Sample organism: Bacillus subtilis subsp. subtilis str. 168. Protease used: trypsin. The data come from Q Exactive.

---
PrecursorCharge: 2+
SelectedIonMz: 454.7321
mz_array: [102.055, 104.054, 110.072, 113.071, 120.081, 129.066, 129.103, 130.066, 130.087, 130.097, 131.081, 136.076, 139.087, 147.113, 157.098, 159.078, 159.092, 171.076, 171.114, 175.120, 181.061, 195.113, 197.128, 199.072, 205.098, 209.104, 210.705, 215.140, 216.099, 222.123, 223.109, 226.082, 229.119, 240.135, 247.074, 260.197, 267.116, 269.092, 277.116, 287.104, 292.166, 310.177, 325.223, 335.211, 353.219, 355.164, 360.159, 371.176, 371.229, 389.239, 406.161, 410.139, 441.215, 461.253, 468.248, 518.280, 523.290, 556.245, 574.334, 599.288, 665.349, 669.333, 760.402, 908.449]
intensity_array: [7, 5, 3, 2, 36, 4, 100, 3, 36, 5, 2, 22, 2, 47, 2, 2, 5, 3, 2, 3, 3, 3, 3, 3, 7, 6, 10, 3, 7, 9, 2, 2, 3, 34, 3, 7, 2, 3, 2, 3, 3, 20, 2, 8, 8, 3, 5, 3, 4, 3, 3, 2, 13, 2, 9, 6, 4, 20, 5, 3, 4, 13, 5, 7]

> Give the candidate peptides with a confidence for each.
[-17.0265]-QKIDMYK
Match confidence: secure

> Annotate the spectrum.
104.054 = imm(M) | 129.103 = y1-H2O | 130.087 = y1-NH3 | 136.076 = imm(Y) | 147.113 = y1 | 222.123 = b2-H2O | 223.109 = b2-NH3 | 229.119 = int. ID | 240.135 = b2 | 247.074 = int. DM | 292.166 = y2-H2O | 310.177 = y2 | 325.223 = a3 | 335.211 = b3-H2O | 353.219 = b3 | 360.159 = int. IDM | 410.139 = int. DMY | 441.215 = y3 | 468.248 = b4 | 556.245 = y4 | 599.288 = b5 | 669.333 = y5

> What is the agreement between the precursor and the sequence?
The computed m/z is 454.7309; the error is therefore +2.5 ppm.

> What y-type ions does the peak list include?
y1, y2, y3, y4 and y5.

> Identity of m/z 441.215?
m/z 441.215 is labelled y3, which refers to the last 3 residues (MYK), charge 1+.

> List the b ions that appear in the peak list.
b2, b3, b4 and b5.